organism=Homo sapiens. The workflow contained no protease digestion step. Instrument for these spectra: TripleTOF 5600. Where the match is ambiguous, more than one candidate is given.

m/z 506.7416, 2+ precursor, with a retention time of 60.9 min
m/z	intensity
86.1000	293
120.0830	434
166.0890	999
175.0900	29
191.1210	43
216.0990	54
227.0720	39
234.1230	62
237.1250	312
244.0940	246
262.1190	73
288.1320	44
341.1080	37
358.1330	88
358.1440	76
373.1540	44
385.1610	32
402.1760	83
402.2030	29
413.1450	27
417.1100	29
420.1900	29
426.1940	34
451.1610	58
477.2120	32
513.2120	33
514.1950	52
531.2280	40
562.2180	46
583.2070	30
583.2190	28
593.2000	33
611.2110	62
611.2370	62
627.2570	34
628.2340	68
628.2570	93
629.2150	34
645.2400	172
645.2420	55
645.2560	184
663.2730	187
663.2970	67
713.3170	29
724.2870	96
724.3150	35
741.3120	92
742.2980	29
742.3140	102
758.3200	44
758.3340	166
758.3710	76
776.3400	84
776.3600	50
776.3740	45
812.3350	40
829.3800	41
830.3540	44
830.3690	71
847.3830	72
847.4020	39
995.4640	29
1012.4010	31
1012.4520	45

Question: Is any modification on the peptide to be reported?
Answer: No, none.

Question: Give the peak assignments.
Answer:
166.09  y1 +F
237.13  y2 +A
244.09  b2 +NE
358.13  b3 +N
562.22  b5 +FG
663.27  b6 +T
776.36  b7 +L
847.40  b8 +A
227.07  b2-NH3
341.11  b3-NH3
645.26  b6-H2O
758.33  b7-H2O
829.38  b8-H2O
830.37  b8-NH3
216.10  a2
234.12  internal NF-CO
262.12  internal NF
420.19  internal NFGT
120.08  immonium F

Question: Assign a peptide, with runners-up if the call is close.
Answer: NENFGTLAF
Confidence: 99%

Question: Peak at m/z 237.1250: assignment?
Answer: Identity of m/z 237.1250: y2 - the last 2 residues (AF), charge 1+.

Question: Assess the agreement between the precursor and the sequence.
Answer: The m/z should be 506.7404 in theory, so the error is +2.5 ppm.